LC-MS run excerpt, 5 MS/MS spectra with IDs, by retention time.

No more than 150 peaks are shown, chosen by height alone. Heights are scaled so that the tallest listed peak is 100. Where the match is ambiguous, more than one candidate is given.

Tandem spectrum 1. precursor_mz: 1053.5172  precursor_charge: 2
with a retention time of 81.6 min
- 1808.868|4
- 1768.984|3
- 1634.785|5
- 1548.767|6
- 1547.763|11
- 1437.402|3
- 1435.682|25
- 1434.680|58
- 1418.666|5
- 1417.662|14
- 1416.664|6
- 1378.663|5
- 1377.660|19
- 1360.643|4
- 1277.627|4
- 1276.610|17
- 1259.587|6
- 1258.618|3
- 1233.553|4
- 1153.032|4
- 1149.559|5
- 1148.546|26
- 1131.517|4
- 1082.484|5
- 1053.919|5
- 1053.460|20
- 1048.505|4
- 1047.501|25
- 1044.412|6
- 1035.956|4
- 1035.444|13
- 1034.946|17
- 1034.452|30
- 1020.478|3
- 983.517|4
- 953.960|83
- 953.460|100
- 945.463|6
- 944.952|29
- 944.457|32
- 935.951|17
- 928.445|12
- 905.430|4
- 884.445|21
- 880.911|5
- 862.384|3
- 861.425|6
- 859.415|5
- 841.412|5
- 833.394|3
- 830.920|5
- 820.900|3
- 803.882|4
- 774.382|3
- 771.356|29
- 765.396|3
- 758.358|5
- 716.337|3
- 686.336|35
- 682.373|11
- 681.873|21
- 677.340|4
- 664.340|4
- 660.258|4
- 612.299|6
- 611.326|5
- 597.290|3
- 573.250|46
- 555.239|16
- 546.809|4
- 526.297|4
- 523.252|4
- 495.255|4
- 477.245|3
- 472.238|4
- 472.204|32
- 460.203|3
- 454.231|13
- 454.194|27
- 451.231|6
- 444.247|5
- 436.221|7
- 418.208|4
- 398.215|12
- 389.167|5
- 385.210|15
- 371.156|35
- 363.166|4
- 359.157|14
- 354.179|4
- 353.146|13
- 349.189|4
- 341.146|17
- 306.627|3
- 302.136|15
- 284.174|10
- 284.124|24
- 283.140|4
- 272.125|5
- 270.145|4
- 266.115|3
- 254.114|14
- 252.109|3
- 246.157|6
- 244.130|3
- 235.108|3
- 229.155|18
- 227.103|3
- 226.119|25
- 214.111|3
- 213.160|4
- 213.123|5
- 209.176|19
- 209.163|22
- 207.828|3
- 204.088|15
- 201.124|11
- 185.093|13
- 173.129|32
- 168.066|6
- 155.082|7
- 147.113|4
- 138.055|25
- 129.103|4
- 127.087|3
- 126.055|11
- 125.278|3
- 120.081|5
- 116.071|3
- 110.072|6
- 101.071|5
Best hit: TVPSSSLGTQTYIC[Carbamidomethyl]NVNHK
Match confidence: firm
Alternative assignments: none in contention
Matched peaks: 147.113 = y1 | 284.174 = y2 | 398.215 = y3 | 611.326 = y5 | 771.356 = y6 | 884.445 = y7 | 1047.501 = y8 | 1148.546 = y9 | 1276.610 = y10 | 1377.660 = y11 | 1434.680 = y12 | 1547.763 = y13 | 774.382 = y13(2+) | 1634.785 = y14 | 861.425 = y15(2+) | 1808.868 = y16 | 953.460 = y17(2+) | 201.124 = b2 | 385.210 = b4 | 472.238 = b5 | 129.103 = y1-H2O | 1131.517 = y9-NH3 | 1258.618 = y10-H2O | 1259.587 = y10-NH3 | 1360.643 = y11-NH3 | 1416.664 = y12-H2O | 1417.662 = y12-NH3 | 944.457 = y17-H2O(2+) | 454.231 = b5-H2O | 173.129 = a2 | 444.247 = a5 | 185.093 = internal PS | 252.109 = internal NH | 254.114 = internal PSS-H2O | 272.125 = internal PSS | 359.157 = internal PSSS | 101.071 = imm Q | 110.072 = imm H | 944.952 = y17-H2O(2+) M+1 | 953.960 = y17(2+) M+1 | 1048.505 = y8 M+1 | 1149.559 = y9 M+1 | 1378.663 = y11 M+1 | 1418.666 = y12-NH3 M+1 | 1435.682 = y12 M+1 | 1548.767 = y13 M+1

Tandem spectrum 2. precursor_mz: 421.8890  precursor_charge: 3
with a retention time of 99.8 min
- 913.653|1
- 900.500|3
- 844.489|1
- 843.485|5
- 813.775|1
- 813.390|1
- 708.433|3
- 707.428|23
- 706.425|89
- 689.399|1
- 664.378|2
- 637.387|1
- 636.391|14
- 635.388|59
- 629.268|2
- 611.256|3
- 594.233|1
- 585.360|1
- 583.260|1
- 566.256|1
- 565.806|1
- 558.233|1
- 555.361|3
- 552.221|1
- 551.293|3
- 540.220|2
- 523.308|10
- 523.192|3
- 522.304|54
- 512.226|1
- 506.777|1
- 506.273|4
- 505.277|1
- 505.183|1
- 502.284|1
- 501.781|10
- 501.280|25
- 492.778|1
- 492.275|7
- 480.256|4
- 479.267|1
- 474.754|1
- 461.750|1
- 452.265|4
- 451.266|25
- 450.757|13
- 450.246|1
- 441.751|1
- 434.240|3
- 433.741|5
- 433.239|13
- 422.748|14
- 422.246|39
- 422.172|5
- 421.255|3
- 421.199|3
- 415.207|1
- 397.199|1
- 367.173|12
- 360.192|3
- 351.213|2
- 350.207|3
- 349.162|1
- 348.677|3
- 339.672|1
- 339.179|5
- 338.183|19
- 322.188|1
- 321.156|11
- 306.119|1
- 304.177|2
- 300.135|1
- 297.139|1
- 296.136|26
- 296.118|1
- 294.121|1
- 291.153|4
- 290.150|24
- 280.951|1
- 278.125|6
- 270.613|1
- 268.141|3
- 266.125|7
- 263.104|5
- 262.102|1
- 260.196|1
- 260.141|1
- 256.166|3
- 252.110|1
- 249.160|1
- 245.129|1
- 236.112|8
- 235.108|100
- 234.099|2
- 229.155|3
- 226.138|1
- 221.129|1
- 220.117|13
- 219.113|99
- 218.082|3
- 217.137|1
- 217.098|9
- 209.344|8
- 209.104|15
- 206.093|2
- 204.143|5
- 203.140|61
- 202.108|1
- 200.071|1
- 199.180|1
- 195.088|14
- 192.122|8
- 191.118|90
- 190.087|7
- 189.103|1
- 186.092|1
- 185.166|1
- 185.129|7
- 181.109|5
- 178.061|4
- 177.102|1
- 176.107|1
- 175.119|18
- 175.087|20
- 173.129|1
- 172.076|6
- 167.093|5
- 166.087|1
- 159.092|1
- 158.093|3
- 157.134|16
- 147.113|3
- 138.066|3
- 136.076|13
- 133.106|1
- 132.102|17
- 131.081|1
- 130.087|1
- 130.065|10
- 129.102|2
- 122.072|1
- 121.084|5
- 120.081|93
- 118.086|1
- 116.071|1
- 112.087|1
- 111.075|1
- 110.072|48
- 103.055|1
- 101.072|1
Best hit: DFTGHALALYR
Match confidence: firm
Alternative assignments: none in contention
Matched peaks: 175.119 = y1 | 338.183 = y2 | 451.266 = y3 | 226.138 = y3(2+) | 522.304 = y4 | 635.388 = y5 | 706.425 = y6 | 843.485 = y7 | 900.500 = y8 | 450.757 = y8(2+) | 501.280 = y9(2+) | 263.104 = b2 | 558.233 = b5 | 629.268 = b6 | 813.390 = b8 | 158.093 = y1-NH3 | 321.156 = y2-NH3 | 505.277 = y4-NH3 | 689.399 = y6-NH3 | 492.275 = y9-H2O(2+) | 565.806 = y10-H2O(2+) | 540.220 = b5-H2O | 270.613 = b5-H2O(2+) | 611.256 = b6-H2O | 235.108 = a2 | 157.134 = internal AL-CO | 167.093 = internal GH-CO | 181.109 = internal HA-CO | 185.129 = internal AL | 195.088 = internal GH | 209.104 = internal HA | 256.166 = internal ALA | 266.125 = internal GHA | 278.125 = internal TGH-H2O | 296.136 = internal TGH | 322.188 = internal HAL | 367.173 = internal TGHA | 110.072 = imm H | 112.087 = imm R-NH3 | 120.081 = imm F | 136.076 = imm Y | 111.075 = imm H M+1 | 121.084 = imm F M+1 | 236.112 = a2 M+1 | 297.139 = internal TGH M+1 | 452.265 = y3 M+1 | 492.778 = y9-H2O(2+) M+1 | 501.781 = y9(2+) M+1 | 502.284 = y9(2+) M+2 | 523.308 = y4 M+1 | 636.391 = y5 M+1 | 707.428 = y6 M+1 | 708.433 = y6 M+2 | 844.489 = y7 M+1

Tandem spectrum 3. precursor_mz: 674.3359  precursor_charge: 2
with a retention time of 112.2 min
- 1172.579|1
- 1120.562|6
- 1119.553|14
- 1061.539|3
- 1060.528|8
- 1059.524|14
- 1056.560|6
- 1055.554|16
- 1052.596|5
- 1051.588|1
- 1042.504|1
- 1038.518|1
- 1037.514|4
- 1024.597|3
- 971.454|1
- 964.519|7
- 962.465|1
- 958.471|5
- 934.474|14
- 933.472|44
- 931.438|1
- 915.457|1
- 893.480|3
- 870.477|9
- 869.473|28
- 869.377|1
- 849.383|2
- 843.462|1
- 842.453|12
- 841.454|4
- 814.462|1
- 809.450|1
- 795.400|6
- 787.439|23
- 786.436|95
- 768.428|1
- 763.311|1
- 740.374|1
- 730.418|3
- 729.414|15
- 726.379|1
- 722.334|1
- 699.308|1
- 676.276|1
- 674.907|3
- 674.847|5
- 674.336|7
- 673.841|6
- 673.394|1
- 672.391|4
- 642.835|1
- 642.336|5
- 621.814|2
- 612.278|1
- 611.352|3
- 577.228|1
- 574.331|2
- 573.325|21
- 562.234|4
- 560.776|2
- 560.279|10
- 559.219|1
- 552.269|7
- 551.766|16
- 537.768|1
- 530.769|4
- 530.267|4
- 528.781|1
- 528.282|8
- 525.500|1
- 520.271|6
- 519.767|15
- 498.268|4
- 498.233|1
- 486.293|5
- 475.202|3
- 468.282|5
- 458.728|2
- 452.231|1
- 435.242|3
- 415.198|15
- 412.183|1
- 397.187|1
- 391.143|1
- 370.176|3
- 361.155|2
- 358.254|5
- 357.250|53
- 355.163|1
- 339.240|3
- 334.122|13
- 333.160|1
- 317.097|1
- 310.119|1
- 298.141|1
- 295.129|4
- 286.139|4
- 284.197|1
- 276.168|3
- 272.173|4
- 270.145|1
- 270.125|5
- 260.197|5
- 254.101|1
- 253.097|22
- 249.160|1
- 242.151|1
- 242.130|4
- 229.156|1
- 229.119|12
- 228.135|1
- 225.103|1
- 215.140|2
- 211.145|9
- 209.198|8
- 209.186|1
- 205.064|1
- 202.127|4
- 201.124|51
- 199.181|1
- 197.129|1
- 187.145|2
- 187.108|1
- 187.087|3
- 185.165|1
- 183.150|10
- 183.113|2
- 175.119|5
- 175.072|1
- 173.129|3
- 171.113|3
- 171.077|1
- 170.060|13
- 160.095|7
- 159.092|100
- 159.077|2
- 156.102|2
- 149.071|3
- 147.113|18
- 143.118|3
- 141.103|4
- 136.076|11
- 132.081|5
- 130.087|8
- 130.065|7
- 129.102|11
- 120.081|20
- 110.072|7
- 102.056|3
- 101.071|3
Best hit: DIWM[Oxidation]GGVSEPLK
Match confidence: firm
Alternative assignments: none in contention
Matched peaks: 147.113 = y1 | 260.197 = y2 | 357.250 = y3 | 486.293 = y4 | 573.325 = y5 | 672.391 = y6 | 729.414 = y7 | 786.436 = y8 | 933.472 = y9 | 1119.553 = y10 | 560.279 = y10(2+) | 229.119 = b2 | 415.198 = b3 | 562.234 = b4 | 676.276 = b6 | 129.102 = y1-H2O | 130.087 = y1-NH3 | 339.240 = y3-H2O | 468.282 = y4-H2O | 768.428 = y8-H2O | 869.473 = y9-CH4SO | 915.457 = y9-H2O | 458.728 = y9-NH3(2+) | 1055.554 = y10-CH4SO | 528.282 = y10-CH4SO(2+) | 551.766 = y10-NH3(2+) | 397.187 = b3-H2O | 498.233 = b4-CH4SO | 612.278 = b6-CH4SO | 201.124 = a2 | 642.336 = precursor-CH4SO(2+) | 674.336 = precursor(2+) | 183.150 = internal PL-CO | 187.108 = internal VS | 205.064 = internal M[Oxidation]G | 211.145 = internal PL | 334.122 = internal WM[Oxidation] | 361.155 = internal M[Oxidation]GGV | 391.143 = internal WM[Oxidation]G | 102.056 = imm E | 159.092 = imm W | 160.095 = imm W M+1 | 202.127 = a2 M+1 | 358.254 = y3 M+1 | 528.781 = y10-CH4SO(2+) M+1 | 552.269 = y10-NH3(2+) M+1 | 560.776 = y10(2+) M+1 | 574.331 = y5 M+1 | 642.835 = precursor-CH4SO(2+) M+1 | 673.394 = y6 M+1 | 730.418 = y7 M+1 | 787.439 = y8 M+1 | 870.477 = y9-CH4SO M+1 | 934.474 = y9 M+1 | 1056.560 = y10-CH4SO M+1 | 1120.562 = y10 M+1

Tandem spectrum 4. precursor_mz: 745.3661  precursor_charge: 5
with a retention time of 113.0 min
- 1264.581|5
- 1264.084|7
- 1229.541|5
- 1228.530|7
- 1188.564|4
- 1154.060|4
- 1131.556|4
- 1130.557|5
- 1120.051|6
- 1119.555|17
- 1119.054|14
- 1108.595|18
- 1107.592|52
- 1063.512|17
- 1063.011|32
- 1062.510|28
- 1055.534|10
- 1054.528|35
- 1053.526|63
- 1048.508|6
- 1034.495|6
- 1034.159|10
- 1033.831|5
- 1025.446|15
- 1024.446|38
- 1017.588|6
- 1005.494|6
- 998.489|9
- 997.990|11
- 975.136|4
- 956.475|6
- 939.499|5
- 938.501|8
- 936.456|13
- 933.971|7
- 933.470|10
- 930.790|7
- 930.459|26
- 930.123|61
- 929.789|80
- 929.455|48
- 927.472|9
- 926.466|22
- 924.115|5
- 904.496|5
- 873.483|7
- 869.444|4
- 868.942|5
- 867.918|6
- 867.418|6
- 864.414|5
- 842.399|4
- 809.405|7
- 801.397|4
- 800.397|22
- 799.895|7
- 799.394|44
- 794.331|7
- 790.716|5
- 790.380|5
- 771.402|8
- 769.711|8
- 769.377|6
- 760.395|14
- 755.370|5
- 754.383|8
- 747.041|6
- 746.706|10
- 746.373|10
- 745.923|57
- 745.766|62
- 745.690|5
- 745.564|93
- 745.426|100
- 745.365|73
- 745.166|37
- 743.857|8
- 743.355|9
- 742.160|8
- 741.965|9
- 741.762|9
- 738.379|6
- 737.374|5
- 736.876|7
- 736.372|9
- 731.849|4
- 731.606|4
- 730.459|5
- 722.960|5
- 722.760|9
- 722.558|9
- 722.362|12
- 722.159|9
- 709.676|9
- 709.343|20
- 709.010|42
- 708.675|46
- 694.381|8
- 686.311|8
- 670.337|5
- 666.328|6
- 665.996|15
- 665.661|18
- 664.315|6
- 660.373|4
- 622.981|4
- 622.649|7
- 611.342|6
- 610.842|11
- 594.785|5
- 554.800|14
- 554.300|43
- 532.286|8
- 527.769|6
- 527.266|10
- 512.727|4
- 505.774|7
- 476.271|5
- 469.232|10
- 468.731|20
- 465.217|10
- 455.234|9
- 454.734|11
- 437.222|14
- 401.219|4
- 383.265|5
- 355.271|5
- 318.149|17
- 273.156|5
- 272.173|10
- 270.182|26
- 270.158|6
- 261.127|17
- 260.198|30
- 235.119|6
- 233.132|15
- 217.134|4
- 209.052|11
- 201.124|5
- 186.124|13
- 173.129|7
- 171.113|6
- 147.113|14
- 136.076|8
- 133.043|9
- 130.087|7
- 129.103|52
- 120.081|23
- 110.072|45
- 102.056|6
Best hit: DSRPETLHPGRPQPPAEEELC[Carbamidomethyl]SGKPFDAFTDLK isolated at M+1
Match confidence: good
Alternative assignments: none in contention
Matched peaks: 147.113 = y1 | 260.198 = y2 | 476.271 = y4 | 694.381 = y6 | 809.405 = y7 | 956.475 = y8 | 1053.526 = y9 | 527.266 = y9(2+) | 743.355 = y13(2+) | 864.414 = y15(2+) | 929.455 = y25(3+) | 975.136 = y26(3+) | 722.159 = y32(5+) | 686.311 = b6 | 799.394 = b7 | 936.456 = b8 | 468.731 = b8(2+) | 736.372 = b13(2+) | 868.942 = b16(2+) | 933.470 = b17(2+) | 622.649 = b17(3+) | 997.990 = b18(2+) | 665.661 = b18(3+) | 1062.510 = b19(2+) | 708.675 = b19(3+) | 1119.054 = b20(2+) | 1033.831 = b28(3+) | 129.103 = y1-H2O | 130.087 = y1-NH3 | 771.402 = a7 | 741.762 = precursor-NH3(5+) | 745.166 = precursor(5+) | 186.124 = internal GK | 235.119 = internal HP | 273.156 = internal SGK | 102.056 = imm E | 110.072 = imm H | 120.081 = imm F | 133.043 = imm C(cam) | 469.232 = b8(2+) M+1 | 527.769 = y9(2+) M+1 | 622.981 = b17(3+) M+1 | 665.996 = b18(3+) M+1 | 666.328 = b18(3+) M+2 | 709.010 = b19(3+) M+1 | 709.343 = b19(3+) M+2 | 709.676 = b19(3+) M+3 | 722.362 = y32(5+) M+1 | 722.558 = y32(5+) M+2 | 722.760 = y32(5+) M+3 | 736.876 = b13(2+) M+1 | 737.374 = b13(2+) M+2 | 741.965 = precursor-NH3(5+) M+1 | 742.160 = precursor-NH3(5+) M+2 | 743.857 = y13(2+) M+1 | 745.365 = precursor(5+) M+1 | 745.564 = precursor(5+) M+2 | 745.766 = precursor(5+) M+3 | 800.397 = b7 M+1 | 801.397 = b7 M+2 | 869.444 = b16(2+) M+1 | 929.789 = y25(3+) M+1 | 930.123 = y25(3+) M+2 | 930.459 = y25(3+) M+3 | 933.971 = b17(2+) M+1 | 998.489 = b18(2+) M+1 | 1034.159 = b28(3+) M+1 | 1034.495 = b28(3+) M+2 | 1054.528 = y9 M+1 | 1055.534 = y9 M+2 | 1063.011 = b19(2+) M+1 | 1063.512 = b19(2+) M+2 | 1119.555 = b20(2+) M+1 | 1120.051 = b20(2+) M+2

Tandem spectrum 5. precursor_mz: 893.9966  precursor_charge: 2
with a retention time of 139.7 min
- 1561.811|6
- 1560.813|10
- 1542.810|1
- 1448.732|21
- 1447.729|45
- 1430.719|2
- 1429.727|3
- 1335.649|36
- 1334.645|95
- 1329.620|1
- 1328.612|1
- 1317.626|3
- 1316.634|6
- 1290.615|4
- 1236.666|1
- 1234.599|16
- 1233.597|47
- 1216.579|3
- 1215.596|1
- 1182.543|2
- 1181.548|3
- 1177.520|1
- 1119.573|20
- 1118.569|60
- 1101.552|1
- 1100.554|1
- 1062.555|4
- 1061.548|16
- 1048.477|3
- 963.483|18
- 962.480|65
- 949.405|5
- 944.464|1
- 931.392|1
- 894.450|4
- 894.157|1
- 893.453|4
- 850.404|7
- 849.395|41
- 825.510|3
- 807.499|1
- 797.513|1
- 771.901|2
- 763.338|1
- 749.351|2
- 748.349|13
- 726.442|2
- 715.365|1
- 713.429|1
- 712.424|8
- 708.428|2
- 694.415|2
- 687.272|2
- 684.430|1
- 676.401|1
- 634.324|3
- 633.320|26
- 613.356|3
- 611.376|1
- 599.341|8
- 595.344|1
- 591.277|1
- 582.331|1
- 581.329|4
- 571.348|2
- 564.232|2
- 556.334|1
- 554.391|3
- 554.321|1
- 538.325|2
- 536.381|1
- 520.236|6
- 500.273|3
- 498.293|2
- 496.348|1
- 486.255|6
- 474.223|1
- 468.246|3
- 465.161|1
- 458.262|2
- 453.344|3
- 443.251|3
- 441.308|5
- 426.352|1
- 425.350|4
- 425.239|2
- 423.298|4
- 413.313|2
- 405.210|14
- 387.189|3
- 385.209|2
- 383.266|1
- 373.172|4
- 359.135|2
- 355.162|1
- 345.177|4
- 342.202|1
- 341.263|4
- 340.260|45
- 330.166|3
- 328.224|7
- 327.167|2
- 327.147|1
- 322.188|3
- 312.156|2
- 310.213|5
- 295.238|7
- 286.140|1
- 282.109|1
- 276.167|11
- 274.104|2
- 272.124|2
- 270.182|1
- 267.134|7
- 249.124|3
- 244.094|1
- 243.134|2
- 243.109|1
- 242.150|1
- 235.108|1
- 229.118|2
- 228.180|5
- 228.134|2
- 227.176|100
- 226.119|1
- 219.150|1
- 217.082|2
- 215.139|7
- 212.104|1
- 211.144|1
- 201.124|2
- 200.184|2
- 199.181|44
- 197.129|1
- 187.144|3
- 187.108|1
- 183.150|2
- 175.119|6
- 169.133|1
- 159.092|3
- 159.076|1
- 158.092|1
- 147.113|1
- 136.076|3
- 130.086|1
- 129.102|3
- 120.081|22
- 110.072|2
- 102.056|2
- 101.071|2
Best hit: LLIITDGVITDLDETR
Match confidence: firm
Alternative assignments: none in contention
Matched peaks: 175.119 = y1 | 276.167 = y2 | 405.210 = y3 | 520.236 = y4 | 633.320 = y5 | 748.349 = y6 | 849.395 = y7 | 962.480 = y8 | 1061.548 = y9 | 1118.569 = y10 | 1233.597 = y11 | 1334.645 = y12 | 1447.729 = y13 | 1560.813 = y14 | 227.176 = b2 | 340.260 = b3 | 453.344 = b4 | 554.391 = b5 | 726.442 = b7 | 825.510 = b8 | 158.092 = y1-NH3 | 944.464 = y8-H2O | 1100.554 = y10-H2O | 1215.596 = y11-H2O | 1216.579 = y11-NH3 | 1316.634 = y12-H2O | 1429.727 = y13-H2O | 715.365 = y13-H2O(2+) | 1542.810 = y14-H2O | 771.901 = y14-H2O(2+) | 536.381 = b5-H2O | 708.428 = b7-H2O | 807.499 = b8-H2O | 199.181 = a2 | 425.350 = a4 | 797.513 = a8 | 187.144 = internal IT-CO | 197.129 = internal IT-H2O | 201.124 = internal DL-CO | 215.139 = internal IT | 217.082 = internal TD | 229.118 = internal DL | 270.182 = internal GVI | 272.124 = internal DGV | 274.104 = internal TDG | 310.213 = internal IIT-H2O | 312.156 = internal ITD-H2O | 328.224 = internal IIT | 330.166 = internal ITD | 373.172 = internal TDGV | 385.209 = internal DGVI | 387.189 = internal ITDG | 441.308 = internal LIIT | 443.251 = internal IITD | 102.056 = imm E | 200.184 = a2 M+1 | 228.180 = b2 M+1 | 341.263 = b3 M+1 | 426.352 = a4 M+1 | 634.324 = y5 M+1 | 749.351 = y6 M+1 | 850.404 = y7 M+1 | 963.483 = y8 M+1 | 1062.555 = y9 M+1 | 1101.552 = y10-H2O M+1 | 1119.573 = y10 M+1 | 1234.599 = y11 M+1 | 1335.649 = y12 M+1 | 1430.719 = y13-H2O M+1 | 1448.732 = y13 M+1 | 1561.811 = y14 M+1

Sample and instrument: Sampled organism(s): Homo sapiens. Experimental condition: material: stimulated saliva; extract: LysC and trypsin digest; method: nano-LC C18 reversed phase, Q Exactive HF, top12 DDA HCD. Fragmented by HCD.